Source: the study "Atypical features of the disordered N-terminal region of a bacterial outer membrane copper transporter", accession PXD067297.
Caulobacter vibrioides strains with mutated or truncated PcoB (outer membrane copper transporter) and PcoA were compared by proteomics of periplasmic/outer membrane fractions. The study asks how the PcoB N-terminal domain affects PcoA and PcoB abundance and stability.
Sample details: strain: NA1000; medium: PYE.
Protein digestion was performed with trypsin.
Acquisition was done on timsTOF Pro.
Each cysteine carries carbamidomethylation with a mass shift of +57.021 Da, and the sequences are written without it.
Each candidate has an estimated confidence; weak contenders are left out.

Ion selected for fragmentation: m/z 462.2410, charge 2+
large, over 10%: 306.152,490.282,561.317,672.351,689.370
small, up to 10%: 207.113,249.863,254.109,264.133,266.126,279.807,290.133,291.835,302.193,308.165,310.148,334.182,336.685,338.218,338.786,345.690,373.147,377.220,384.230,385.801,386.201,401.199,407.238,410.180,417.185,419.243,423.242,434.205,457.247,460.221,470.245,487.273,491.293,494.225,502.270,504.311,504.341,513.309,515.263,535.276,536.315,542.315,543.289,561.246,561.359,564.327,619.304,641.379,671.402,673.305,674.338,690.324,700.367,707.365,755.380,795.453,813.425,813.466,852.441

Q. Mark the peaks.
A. a2 (207.113), y6-NH3++ (336.685), y3 (419.243), b4 (434.205), y4 (490.282), y5 (561.317), y6-NH3 (672.351), y6 (689.370), y7 (852.441)

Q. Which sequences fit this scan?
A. AYQAALMR (confident, 99%)

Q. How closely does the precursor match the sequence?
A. Theoretical m/z = 462.2420, thus error = -2.2 ppm.